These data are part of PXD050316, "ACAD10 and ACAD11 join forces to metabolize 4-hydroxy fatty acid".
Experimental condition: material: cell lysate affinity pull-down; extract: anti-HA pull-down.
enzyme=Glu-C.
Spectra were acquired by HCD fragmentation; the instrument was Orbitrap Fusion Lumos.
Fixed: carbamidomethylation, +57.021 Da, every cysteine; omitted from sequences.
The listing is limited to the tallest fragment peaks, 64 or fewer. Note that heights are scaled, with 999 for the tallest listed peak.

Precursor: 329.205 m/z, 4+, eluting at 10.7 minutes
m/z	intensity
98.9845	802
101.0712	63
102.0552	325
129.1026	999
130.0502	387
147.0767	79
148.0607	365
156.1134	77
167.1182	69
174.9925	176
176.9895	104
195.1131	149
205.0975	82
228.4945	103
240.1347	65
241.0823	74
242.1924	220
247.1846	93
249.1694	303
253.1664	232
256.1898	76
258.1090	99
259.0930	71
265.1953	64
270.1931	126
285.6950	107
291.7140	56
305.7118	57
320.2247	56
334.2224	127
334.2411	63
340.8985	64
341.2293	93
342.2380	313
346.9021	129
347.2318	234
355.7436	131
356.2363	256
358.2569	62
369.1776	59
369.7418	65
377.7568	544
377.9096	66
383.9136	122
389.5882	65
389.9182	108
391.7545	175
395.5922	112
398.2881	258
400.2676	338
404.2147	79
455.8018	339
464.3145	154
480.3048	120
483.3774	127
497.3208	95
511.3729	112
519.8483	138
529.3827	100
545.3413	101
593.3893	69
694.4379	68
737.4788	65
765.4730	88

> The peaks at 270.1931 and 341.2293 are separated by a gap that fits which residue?
The gap is 71.0362, which matches alanine (A), residue mass 71.0371.

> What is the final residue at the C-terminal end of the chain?
E = glutamate.

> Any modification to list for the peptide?
No modification to report.

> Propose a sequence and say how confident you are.
1) LRARLTAKKQE - near certain

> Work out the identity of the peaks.
101.0712 imm. Q, 102.0552 imm. E, 130.0502 y(1)-H2O, 148.0607 y(1), 249.1694 b(4)++, 253.1664 b(2)-NH3, 258.1090 y(2)-H2O, 259.0930 y(2)-NH3, 270.1931 b(2), 305.7118 b(5)++, 341.2293 b(3), 346.9021 b(9)+++, 347.2318 b(6)-H2O++, 356.2363 b(6)++, 389.5882 b(10)+++, 391.7545 b(7)++, 404.2147 y(3), 455.8018 b(8)++, 480.3048 b(4)-NH3, 519.8483 b(9)++, 593.3893 b(5)-NH3, 694.4379 b(6)-NH3, 765.4730 b(7)-NH3